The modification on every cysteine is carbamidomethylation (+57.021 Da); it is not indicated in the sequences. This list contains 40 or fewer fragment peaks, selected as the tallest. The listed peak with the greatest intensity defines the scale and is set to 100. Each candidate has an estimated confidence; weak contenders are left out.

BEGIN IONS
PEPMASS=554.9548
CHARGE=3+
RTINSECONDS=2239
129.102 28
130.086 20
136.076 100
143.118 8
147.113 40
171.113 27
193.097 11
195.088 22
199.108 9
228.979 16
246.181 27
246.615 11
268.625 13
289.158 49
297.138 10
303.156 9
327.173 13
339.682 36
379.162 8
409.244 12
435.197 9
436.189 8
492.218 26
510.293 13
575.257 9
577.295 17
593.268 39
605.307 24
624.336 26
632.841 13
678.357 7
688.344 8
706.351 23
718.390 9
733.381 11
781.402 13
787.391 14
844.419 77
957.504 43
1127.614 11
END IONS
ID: TPAEHGILGYNTYVK (confidence 99%)
Mods: none; Formula: C76H115N19O23; Theoretical neutral mass: 1661.8413 Da; Share of listed intensity explained: 77%; Bond coverage: 13 of 14; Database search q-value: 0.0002; Order taken from the database: A3-E4
Ion assignments:
y1-H2O: 129.102
y1-NH3: 130.086
immonium Y: 136.076
y1: 147.113
a2: 171.113
internal HG: 195.088
b2: 199.108
y2: 246.181
b5++: 268.625
b6++: 297.138
internal YNT: 379.162
y3: 409.244
internal PAEH: 435.197
internal PAEHG: 492.218
y4: 510.293
b6-H2O: 575.257
b6: 593.268
internal PAEHGI: 605.307
y5: 624.336
y11++: 632.841
a7: 678.357
b7-H2O: 688.344
b7: 706.351
y14++: 781.402
y6: 787.391
y7: 844.419
y8: 957.504
y10: 1127.614

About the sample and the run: The sample: organism: Metallosphaera javensis and Candidatus Micrarchaeota ARM-1; material: whole cells; treatment: co-culture with symbiont ARM-1. enzyme=trypsin. The peptide ions were fragmented by HCD; the mass spectrometer was Orbitrap Exploris 480.